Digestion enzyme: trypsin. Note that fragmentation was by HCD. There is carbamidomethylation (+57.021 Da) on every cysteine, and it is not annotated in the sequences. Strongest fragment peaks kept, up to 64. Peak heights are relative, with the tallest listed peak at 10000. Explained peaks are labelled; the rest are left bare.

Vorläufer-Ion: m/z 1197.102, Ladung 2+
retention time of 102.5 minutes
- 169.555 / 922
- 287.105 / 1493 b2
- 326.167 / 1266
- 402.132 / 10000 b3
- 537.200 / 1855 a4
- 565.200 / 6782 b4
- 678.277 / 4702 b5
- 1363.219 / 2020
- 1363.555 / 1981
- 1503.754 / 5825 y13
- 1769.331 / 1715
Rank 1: (+26)-EMDYIVLPIDMETIDTLVEK [40%]; alternatively anything else [60%]
Neutral mass: 2392.189 Da